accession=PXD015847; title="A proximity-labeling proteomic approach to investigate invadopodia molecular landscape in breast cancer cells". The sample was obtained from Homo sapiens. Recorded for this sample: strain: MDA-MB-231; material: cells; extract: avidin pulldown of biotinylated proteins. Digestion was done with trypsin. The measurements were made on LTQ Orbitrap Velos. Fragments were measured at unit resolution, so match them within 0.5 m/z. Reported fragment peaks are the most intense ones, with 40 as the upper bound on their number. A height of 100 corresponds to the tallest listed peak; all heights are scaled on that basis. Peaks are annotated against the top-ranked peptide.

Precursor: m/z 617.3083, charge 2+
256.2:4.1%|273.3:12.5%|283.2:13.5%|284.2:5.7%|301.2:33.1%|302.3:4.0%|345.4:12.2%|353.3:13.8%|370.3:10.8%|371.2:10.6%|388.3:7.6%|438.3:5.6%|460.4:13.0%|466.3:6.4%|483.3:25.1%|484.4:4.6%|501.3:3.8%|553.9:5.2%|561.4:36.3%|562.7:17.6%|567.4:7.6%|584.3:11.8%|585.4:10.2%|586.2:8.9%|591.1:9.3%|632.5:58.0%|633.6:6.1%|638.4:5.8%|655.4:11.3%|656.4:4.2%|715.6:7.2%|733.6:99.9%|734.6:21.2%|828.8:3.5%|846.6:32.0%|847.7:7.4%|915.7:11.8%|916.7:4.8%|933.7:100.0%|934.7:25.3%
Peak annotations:
* 345.4 = y3+
* 460.4 = y4+
* 561.4 = y5+
* 632.5 = y6+
* 733.6 = y7+
* 846.6 = y8+
* 933.7 = y9+
* 301.2 = b2+
* 388.3 = b3+
* 501.3 = b4+
* 715.6 = y7-H2O+
* 915.7 = y9-H2O+
* 283.2 = b2-H2O+
* 370.3 = b3-H2O+
* 483.3 = b4-H2O+
* 584.3 = b5-H2O+
* 655.4 = b6-H2O+
* 273.3 = a2+
* 633.6 = y6+ isotope
* 734.6 = y7+ isotope
* 847.7 = y8+ isotope
* 934.7 = y9+ isotope
Top candidate: NE(+57.02)SLTATDGLR
Posterior probability: 35%
Also possible: (+57.02)-NESLTATDGLR, 35%; something unlisted, 30%